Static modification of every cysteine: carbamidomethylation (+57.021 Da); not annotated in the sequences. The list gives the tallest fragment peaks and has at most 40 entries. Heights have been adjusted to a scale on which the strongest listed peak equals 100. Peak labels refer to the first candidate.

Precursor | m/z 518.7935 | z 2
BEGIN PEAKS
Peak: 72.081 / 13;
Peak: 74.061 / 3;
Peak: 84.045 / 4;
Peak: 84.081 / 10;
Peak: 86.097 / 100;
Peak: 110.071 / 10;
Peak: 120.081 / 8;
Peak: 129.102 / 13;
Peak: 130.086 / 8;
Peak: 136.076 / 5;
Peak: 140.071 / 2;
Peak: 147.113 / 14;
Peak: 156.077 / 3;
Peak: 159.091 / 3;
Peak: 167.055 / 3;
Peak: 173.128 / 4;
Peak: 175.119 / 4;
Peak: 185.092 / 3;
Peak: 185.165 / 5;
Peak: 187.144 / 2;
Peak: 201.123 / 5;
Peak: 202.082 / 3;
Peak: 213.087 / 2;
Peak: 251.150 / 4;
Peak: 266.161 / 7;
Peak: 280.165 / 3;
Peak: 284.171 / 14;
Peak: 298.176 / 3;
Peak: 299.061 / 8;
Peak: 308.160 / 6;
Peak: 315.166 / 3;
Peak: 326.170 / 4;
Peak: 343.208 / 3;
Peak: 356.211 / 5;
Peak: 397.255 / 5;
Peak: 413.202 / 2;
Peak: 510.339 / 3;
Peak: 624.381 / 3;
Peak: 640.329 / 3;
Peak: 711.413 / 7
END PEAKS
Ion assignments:
mz,ion
147.113,y1 +K
284.171,y2 +H
397.255,y3 +I
510.339,y4 +I
624.381,y5 +N
711.413,y6 +S
356.211,y6++
213.087,b2 +(pyro)-QT
326.170,b3 +I
413.202,b4 +S
640.329,b6 +NI
129.102,y1-H2O
130.086,y1-NH3
266.161,y2-H2O
308.160,b3-H2O
84.045,a1
185.092,a2
298.176,a3
173.128,int(IS-CO)
201.123,int(IS)
202.082,int(SN)
251.150,int(IH)
315.166,int(ISN)
74.061,immonium T
84.081,immonium K-NH3
86.097,immonium L/I
110.071,immonium H
Sequence: (pyro)-QTISNIIHK
How sure: 0.99
Mods: cyclisation to pyroglutamate on the N-terminus; Explained intensity: 80%; Taxon: Aliivibrio salmonicida

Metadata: Taxon: Aliivibrio salmonicida LFI1238. Cleaved with trypsin. How were the spectra acquired? On Q Exactive, using HCD.